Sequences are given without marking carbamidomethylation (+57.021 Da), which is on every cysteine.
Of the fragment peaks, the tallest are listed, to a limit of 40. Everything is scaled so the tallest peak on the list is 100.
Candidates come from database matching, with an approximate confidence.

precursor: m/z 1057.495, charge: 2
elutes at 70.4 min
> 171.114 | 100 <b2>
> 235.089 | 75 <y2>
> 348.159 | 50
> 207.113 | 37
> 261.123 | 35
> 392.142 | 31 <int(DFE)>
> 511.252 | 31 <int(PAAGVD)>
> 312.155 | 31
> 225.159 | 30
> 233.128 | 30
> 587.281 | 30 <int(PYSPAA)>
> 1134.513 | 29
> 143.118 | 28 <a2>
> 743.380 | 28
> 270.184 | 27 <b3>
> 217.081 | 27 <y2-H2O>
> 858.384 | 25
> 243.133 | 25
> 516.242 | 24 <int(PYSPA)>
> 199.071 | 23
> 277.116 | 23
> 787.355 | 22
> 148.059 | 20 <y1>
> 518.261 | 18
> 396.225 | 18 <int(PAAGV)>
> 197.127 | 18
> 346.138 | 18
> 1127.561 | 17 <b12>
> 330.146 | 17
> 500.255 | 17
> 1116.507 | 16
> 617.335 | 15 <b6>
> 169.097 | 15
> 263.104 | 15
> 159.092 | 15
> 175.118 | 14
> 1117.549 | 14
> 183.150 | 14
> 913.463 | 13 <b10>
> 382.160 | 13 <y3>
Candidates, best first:
#1 VAVPYSPAAGVDFELESFSE 0.90
Mods: none
Chemical formula: C97H140N20O33
Share of listed intensity explained: 45%
Cleavages seen: 8 of 19
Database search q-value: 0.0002
Observed mass: 2112.975 Da
Cleavage: one end was not made by the enzyme
Residues the ladder does not order: V1-A2, P4-S6, P7-G10, V11-D12, F13-S17

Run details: Species sampled: Homo sapiens. Sample conditions: material: whole ejaculate; clinical group: healthy normozoospermic fertile. The digest was prepared with trypsin. Measured on Q Exactive HF.